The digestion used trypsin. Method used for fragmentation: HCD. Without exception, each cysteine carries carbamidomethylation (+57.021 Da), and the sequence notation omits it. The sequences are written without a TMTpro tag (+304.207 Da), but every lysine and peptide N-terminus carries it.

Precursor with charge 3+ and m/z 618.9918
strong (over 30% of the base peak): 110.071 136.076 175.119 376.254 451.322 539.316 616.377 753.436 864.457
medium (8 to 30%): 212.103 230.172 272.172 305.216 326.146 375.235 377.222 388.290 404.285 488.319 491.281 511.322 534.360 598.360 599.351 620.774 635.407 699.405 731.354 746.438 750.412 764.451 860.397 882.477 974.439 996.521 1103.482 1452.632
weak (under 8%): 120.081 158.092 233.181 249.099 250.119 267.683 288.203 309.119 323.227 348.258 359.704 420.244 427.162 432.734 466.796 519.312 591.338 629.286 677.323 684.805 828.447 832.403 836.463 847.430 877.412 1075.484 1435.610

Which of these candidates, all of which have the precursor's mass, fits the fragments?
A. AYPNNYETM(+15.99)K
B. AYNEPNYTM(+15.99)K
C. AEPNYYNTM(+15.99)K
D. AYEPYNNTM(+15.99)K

A fits best.

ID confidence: 99%
Peak identities: 451.322 [y1], 598.360 [y2], 699.405 [y3], 828.447 [y4], 376.254 [b1], 539.316 [b2], 750.412 [b4], 864.457 [b5], 534.360 [y2-64], 635.407 [y3-64], 764.451 [y4-64], 731.354 [y9-18(2+)], 847.430 [b5-17], 348.258 [a1], 511.322 [a2], 836.463 [a5], 326.146 [int PNN], 136.076 [immonium Y], 305.216 [cleaved tag]